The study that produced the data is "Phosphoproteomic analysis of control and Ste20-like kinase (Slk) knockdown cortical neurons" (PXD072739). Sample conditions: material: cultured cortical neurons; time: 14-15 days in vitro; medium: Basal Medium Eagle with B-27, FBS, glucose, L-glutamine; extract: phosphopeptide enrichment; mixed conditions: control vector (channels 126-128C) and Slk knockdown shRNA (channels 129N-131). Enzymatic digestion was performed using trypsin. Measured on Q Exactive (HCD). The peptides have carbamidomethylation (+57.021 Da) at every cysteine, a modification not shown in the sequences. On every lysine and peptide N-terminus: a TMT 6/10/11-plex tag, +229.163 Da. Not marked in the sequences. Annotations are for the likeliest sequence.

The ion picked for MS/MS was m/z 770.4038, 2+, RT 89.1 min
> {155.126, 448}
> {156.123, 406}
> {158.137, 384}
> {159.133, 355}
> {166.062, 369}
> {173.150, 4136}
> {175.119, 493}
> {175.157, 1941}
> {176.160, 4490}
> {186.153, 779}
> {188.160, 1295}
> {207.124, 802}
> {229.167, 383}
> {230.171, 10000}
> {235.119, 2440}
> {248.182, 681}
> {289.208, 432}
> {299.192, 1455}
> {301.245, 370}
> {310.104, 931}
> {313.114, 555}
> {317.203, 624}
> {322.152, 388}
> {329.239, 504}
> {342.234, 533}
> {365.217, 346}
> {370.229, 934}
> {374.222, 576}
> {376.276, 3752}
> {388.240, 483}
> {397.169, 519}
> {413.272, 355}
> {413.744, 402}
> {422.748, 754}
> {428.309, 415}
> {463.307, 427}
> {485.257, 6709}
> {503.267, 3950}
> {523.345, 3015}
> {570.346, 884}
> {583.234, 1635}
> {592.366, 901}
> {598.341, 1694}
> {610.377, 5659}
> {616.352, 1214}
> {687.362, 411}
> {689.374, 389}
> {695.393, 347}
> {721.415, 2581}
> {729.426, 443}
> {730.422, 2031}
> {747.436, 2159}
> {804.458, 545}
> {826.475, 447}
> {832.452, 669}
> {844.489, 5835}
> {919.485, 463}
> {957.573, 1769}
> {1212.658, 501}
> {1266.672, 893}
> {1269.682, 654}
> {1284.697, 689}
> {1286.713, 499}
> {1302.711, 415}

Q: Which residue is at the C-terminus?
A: Lysine (K).

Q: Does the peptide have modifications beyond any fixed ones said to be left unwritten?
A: Modified: yes (phosphorylation on S1).

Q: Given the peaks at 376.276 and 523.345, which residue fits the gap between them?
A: That is a gap of 147.069, so it matches phenylalanine (F) (residue mass 147.068).

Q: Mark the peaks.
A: 376.276 -> y1 +K, 523.345 -> y2 +F, 610.377 -> y3 +S, 747.436 -> y4 +H, 374.222 -> y4 2+, 844.489 -> y5 +P, 422.748 -> y5 2+, 957.573 -> y6 +L, 397.169 -> b1 +S(ph), 583.234 -> b3 +AD, 592.366 -> y3-H2O, 729.426 -> y4-H2O, 365.217 -> y4-H2O 2+, 826.475 -> y5-H2O, 413.744 -> y5-H2O 2+, 370.229 -> b2-H3PO4, 485.257 -> b3-H3PO4, 598.341 -> b4-H3PO4, 695.393 -> b5-H3PO4, 832.452 -> b6-H3PO4, 919.485 -> b7-H3PO4, 721.415 -> prec-H3PO4 2+, 207.124 -> int(PH-CO), 235.119 -> int(PH), 322.152 -> int(PHS), 230.171 -> intact tag

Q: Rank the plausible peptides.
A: S(ph)ADLPHSFK
Est. probability: 99%

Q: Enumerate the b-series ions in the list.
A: b1 and b3.